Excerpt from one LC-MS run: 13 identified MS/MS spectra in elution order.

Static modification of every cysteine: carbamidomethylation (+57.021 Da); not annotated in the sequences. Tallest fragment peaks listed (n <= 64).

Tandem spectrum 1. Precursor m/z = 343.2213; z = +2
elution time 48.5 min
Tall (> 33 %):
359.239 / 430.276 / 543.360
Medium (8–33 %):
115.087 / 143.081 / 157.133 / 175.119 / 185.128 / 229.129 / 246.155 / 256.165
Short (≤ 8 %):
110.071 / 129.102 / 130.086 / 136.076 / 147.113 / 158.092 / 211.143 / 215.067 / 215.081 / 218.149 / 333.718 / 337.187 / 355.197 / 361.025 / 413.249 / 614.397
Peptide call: AAIAIAR
Estimated probability: 0.99
Identified fragments: 175.119: y1; 246.155: y2; 359.239: y3; 430.276: y4; 543.360: y5; 614.397: y6; 143.081: b2; 256.165: b3; 158.092: y1-NH3; 229.129: y2-NH3; 413.249: y4-NH3; 115.087: a2; 157.133: internal-AI-CO; 185.128: internal-AI

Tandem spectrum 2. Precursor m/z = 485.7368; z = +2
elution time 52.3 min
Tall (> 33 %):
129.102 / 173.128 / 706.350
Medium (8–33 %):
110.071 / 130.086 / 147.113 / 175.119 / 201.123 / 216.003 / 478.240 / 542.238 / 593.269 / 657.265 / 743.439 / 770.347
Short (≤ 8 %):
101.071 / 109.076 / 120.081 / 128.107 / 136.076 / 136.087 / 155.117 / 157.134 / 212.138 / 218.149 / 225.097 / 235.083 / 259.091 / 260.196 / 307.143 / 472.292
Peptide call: TVLDYM(+15.99)GR
Estimated probability: 0.98
Identified fragments: 175.119: y1; 542.238: y4; 657.265: y5; 770.347: y6; 201.123: b2; 478.240: y4-CH4SO; 593.269: y5-CH4SO; 706.350: y6-CH4SO; 173.128: a2; 136.076: imm. Y

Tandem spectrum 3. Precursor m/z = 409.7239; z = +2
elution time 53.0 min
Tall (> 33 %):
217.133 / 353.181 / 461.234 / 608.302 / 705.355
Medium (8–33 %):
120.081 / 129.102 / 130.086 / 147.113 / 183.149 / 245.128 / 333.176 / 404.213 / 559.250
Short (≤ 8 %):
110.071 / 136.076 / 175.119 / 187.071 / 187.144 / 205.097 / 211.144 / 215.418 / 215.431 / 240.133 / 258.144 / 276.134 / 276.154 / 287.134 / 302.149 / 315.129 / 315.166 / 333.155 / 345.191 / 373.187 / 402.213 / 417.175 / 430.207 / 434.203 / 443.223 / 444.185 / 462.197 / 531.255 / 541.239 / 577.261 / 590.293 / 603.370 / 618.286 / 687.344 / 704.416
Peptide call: IPFGAGEK
Estimated probability: 0.99
Identified fragments: 147.113: y1; 276.154: y2; 333.176: y3; 404.213: y4; 461.234: y5; 608.302: y6; 705.355: y7; 353.181: y7²⁺; 211.144: b2; 129.102: y1-H2O; 130.086: y1-NH3; 258.144: y2-H2O; 315.166: y3-H2O; 443.223: y5-H2O; 590.293: y6-H2O; 687.344: y7-H2O; 183.149: a2; 187.071: internal-GE; 205.097: internal-FG; 217.133: internal-PF-CO; 245.128: internal-PF; 276.134: internal-FGA; 302.149: internal-PFG; 315.129: internal-GAGE; 333.155: internal-FGAG; 373.187: internal-PFGA; 430.207: internal-PFGAG; 559.250: internal-PFGAGE; 120.081: imm. F

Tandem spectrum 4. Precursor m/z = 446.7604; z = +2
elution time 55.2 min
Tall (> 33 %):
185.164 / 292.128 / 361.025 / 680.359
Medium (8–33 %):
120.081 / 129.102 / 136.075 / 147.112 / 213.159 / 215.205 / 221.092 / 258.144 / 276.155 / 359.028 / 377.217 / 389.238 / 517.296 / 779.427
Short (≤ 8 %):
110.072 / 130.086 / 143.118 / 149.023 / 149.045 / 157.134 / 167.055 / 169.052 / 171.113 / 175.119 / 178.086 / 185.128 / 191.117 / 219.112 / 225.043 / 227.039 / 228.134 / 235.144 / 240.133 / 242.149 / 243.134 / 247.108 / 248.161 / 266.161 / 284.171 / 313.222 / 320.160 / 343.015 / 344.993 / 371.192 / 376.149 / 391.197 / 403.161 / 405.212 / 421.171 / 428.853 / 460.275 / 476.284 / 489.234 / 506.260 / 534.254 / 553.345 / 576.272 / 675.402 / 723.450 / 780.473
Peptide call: IVYGAIEK
Estimated probability: 0.99
Identified fragments: 147.112: y1; 276.155: y2; 389.238: y3; 460.275: y4; 517.296: y5; 680.359: y6; 779.427: y7; 213.159: b2; 129.102: y1-H2O; 130.086: y1-NH3; 258.144: y2-H2O; 185.164: a2; 157.134: internal-AI-CO; 185.128: internal-AI; 221.092: internal-YG; 242.149: internal-GAI; 243.134: internal-IE; 292.128: internal-YGA; 320.160: internal-VYG; 371.192: internal-GAIE; 391.197: internal-VYGA; 405.212: internal-YGAI; 136.075: imm. Y
Probable co-eluting peptide: LGGIGVIHK, 2+, precursor 447.28. Ions: 171.113: b2; 228.134: b3; 284.171: y2; 553.345: y5; 723.450: y7; 780.473: y8

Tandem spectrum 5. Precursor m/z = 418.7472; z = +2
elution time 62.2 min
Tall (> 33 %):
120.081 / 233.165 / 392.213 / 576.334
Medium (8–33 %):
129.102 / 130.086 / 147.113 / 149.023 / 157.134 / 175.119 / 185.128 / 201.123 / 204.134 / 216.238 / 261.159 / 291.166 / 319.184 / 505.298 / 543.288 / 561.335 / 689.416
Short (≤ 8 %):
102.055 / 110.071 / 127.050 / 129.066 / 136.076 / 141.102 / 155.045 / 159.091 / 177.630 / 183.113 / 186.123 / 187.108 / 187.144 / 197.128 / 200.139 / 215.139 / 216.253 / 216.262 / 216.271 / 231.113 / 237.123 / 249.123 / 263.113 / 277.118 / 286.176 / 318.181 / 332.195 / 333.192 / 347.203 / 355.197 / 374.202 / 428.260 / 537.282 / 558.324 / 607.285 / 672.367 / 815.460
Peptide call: FIAITSGK
Estimated probability: 0.99
Identified fragments: 147.113: y1; 204.134: y2; 291.166: y3; 392.213: y4; 505.298: y5; 576.334: y6; 689.416: y7; 261.159: b2; 332.195: b3; 129.102: y1-H2O; 130.086: y1-NH3; 186.123: y2-H2O; 187.108: y2-NH3; 374.202: y4-H2O; 558.324: y6-H2O; 672.367: b7-H2O; 233.165: a2; 157.134: internal-IA-CO; 185.128: internal-IA; 187.144: internal-IT-CO; 197.128: internal-IT-H2O; 215.139: internal-IT; 286.176: internal-AIT; 120.081: imm. F

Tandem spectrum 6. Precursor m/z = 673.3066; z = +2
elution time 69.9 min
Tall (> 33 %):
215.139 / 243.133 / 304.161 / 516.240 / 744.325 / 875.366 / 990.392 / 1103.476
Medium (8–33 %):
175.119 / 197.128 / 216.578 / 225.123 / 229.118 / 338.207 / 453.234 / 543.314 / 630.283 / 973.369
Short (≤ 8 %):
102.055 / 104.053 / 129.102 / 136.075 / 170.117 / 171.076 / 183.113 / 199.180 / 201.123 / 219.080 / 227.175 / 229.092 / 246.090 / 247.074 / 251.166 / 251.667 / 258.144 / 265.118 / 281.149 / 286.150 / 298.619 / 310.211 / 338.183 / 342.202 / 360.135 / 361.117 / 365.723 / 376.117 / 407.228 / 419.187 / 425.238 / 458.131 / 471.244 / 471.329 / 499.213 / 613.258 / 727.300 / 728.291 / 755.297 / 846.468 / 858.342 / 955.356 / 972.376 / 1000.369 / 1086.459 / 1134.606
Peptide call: ELIDMNNPDER
Estimated probability: 0.99
Identified fragments: 175.119: y1; 304.161: y2; 419.187: y3; 516.240: y4; 630.283: y5; 744.325: y6; 875.366: y7; 990.392: y8; 1103.476: y9; 243.133: b2; 471.244: b4; 286.150: y2-H2O; 499.213: y4-NH3; 613.258: y5-NH3; 727.300: y6-NH3; 858.342: y7-NH3; 972.376: y8-H2O; 973.369: y8-NH3; 1086.459: y9-NH3; 225.123: b2-H2O; 338.207: b3-H2O; 453.234: b4-H2O; 102.055: a1; 215.139: a2; 199.180: internal-LI-CO; 201.123: internal-ID-CO; 219.080: internal-DM-CO; 227.175: internal-LI; 229.092: internal-NN; 229.118: internal-ID; 246.090: internal-MN; 247.074: internal-DM; 342.202: internal-LID; 360.135: internal-MNN; 361.117: internal-DMN; 104.053: imm. M

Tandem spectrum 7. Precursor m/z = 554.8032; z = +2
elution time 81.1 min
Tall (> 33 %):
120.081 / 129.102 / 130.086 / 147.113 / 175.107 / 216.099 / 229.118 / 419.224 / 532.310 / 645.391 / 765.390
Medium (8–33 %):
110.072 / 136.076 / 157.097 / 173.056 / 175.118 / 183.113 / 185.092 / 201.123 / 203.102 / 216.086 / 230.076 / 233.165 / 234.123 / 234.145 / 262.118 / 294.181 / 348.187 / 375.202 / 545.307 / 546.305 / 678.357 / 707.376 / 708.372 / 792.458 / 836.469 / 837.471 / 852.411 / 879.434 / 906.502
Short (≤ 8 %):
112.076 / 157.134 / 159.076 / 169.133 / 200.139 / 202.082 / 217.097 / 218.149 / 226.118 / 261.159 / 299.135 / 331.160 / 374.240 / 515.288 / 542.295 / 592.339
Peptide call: TTNFLLANSK
Estimated probability: 0.99
Identified fragments: 147.113: y1; 234.145: y2; 348.187: y3; 419.224: y4; 532.310: y5; 645.391: y6; 792.458: y7; 906.502: y8; 203.102: b2; 129.102: y1-H2O; 130.086: y1-NH3; 331.160: y3-NH3; 185.092: b2-H2O; 299.135: b3-H2O; 175.107: a2; 202.082: internal-NS; 216.099: internal-TN; 233.165: internal-FL-CO; 234.123: internal-NF-CO; 261.159: internal-FL; 262.118: internal-NF; 374.240: internal-FLL; 375.202: internal-NFL; 120.081: imm. F

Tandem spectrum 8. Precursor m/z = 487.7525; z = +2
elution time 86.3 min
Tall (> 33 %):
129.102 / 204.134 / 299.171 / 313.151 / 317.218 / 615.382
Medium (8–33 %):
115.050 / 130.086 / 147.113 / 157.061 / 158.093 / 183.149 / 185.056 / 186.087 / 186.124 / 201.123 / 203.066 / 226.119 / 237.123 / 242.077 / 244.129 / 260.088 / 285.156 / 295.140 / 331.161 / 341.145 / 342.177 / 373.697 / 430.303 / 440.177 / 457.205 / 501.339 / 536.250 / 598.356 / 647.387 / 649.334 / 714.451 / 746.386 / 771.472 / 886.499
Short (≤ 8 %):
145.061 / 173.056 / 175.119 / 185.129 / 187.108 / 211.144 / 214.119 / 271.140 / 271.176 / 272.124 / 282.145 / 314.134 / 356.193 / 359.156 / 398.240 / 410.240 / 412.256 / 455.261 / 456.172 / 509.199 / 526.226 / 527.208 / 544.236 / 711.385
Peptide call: DIPLMTER
Estimated probability: 0.90
Identified fragments: 175.119: y1; 536.250: y4; 649.334: y5; 746.386: y6; 373.697: y6²⁺; 158.093: y1-NH3; 201.123: a2

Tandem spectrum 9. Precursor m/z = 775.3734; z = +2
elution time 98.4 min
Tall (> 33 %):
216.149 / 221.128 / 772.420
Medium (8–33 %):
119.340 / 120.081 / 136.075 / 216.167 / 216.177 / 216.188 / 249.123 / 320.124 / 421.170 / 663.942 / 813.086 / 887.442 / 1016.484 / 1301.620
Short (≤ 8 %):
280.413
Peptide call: TFGDLEDPNSDIVK
Estimated probability: 0.90
Identified fragments: 772.420: y7; 887.442: y8; 1016.484: y9; 1301.620: y12; 249.123: b2; 421.170: b4; 221.128: a2; 320.124: internal-FGD; 120.081: imm. F

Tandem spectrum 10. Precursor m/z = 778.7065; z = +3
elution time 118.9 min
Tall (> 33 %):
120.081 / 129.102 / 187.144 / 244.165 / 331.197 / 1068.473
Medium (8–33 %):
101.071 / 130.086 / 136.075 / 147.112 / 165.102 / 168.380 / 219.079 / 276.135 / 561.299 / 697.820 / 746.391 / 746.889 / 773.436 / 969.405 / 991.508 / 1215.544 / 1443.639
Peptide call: M(+15.99)NNLDHDLVFQAM(+15.99)IETVPSK
Estimated probability: 0.90
Identified fragments: 147.112: y1; 331.197: y3; 773.436: y7; 991.508: y9; 969.405: b8; 1068.473: b9; 1215.544: b10; 129.102: y1-H2O; 130.086: y1-NH3; 219.079: internal-AM(+15.99); 276.135: internal-FQ; 101.071: imm. Q; 120.081: imm. F

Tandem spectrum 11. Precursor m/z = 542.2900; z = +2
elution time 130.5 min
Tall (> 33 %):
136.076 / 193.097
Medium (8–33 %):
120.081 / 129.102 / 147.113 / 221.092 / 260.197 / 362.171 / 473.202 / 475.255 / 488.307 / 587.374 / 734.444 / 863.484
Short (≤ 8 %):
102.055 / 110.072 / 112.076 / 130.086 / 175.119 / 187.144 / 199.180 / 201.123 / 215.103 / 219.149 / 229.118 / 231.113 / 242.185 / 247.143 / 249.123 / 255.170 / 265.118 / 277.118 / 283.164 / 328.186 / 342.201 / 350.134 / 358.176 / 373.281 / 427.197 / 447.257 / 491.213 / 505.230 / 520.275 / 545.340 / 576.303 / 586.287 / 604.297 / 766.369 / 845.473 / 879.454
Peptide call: GYEFVDLIK
Estimated probability: 0.99
Identified fragments: 147.113: y1; 260.197: y2; 373.281: y3; 488.307: y4; 587.374: y5; 734.444: y6; 863.484: y7; 221.092: b2; 350.134: b3; 129.102: y1-H2O; 130.086: y1-NH3; 242.185: y2-H2O; 845.473: y7-H2O; 193.097: a2; 201.123: internal-DL-CO; 215.103: internal-VD; 219.149: internal-FV-CO; 229.118: internal-DL; 247.143: internal-FV; 249.123: internal-EF-CO; 277.118: internal-EF; 328.186: internal-VDL; 342.201: internal-DLI; 362.171: internal-FVD; 475.255: internal-FVDL; 491.213: internal-EFVD; 102.055: imm. E; 120.081: imm. F; 136.076: imm. Y

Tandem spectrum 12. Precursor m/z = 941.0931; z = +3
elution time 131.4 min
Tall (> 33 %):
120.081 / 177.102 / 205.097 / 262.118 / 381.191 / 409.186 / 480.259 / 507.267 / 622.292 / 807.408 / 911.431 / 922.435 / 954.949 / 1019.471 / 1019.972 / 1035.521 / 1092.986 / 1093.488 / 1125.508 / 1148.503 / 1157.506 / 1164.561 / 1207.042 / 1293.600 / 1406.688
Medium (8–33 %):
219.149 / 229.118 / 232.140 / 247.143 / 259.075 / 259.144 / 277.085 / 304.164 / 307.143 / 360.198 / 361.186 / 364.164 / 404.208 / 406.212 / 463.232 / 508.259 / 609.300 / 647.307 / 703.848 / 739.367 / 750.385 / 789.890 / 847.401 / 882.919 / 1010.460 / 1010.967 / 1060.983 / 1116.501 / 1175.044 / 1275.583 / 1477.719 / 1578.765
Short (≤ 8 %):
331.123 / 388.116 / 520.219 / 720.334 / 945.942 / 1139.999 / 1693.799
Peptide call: GFGFVEM(+15.99)ESGADTAIEELDGKDFQGR
Estimated probability: 0.99
Identified fragments: 232.140: y2; 360.198: y3; 507.267: y4; 622.292: y5; 750.385: y6; 807.408: y7; 404.208: y7²⁺; 922.435: y8; 1035.521: y9; 1164.561: y10; 1293.600: y11; 647.307: y11²⁺; 1406.688: y12; 703.848: y12²⁺; 1477.719: y13; 739.367: y13²⁺; 1578.765: y14; 789.890: y14²⁺; 1693.799: y15; 847.401: y15²⁺; 882.919: y16²⁺; 911.431: y17²⁺; 954.949: y18²⁺; 1019.471: y19²⁺; 1092.986: y20²⁺; 1157.506: y21²⁺; 1207.042: y22²⁺; 205.097: b2; 262.118: b3; 409.186: b4; 508.259: b5; 1275.583: y11-H2O; 945.942: y18-H2O²⁺; 1010.460: y19-H2O²⁺; 1060.983: y20-CH4SO²⁺; 1125.508: y21-CH4SO²⁺; 1148.503: y21-H2O²⁺; 1175.044: y22-CH4SO²⁺; 720.334: b7-CH4SO; 177.102: a2; 381.191: a4; 480.259: a5; 219.149: internal-FV-CO; 229.118: internal-VE; 247.143: internal-FV; 259.075: internal-EM(+15.99)-H2O; 277.085: internal-EM(+15.99); 304.164: internal-GFV; 331.123: internal-SGAD; 120.081: imm. F; 1010.967: y19-H2O²⁺ iso1; 1019.972: y19²⁺ iso1; 1093.488: y20²⁺ iso1

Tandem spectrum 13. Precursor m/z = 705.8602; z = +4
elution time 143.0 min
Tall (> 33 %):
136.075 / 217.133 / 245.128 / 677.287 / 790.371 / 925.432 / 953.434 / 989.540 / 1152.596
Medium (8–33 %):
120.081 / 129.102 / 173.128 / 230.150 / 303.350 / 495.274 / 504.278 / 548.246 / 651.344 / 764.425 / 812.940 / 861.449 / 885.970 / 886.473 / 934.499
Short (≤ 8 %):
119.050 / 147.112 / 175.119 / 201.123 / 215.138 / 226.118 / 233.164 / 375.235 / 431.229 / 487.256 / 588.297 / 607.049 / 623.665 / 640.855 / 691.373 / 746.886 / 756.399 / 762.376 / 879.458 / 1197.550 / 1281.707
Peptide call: RFEDELYPFIETKYPQIFESIR
Estimated probability: 0.99
Identified fragments: 175.119: y1; 375.235: y3; 504.278: y4; 651.344: y5; 764.425: y6; 989.540: y8; 495.274: y8²⁺; 1152.596: y9; 640.855: y10²⁺; 691.373: y11²⁺; 885.970: y14²⁺; 934.499: y15²⁺; 548.246: b4; 677.287: b5; 790.371: b6; 953.434: b7; 1197.550: b9; 487.256: y4-NH3; 746.886: y12-H2O²⁺; 762.376: a6; 173.128: internal-SI-CO; 201.123: internal-SI; 217.133: internal-PF-CO; 226.118: internal-PQ; 230.150: internal-TK; 245.128: internal-PF; 588.297: internal-PFIET; 120.081: imm. F; 136.075: imm. Y

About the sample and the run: The analysed material came from Nautilia sp. PV-1. Sample details: strain: PV-1; material: cells; genome: NZ_CP026530. Protein cleavage by trypsin. Acquisition instrument: Q Exactive HF.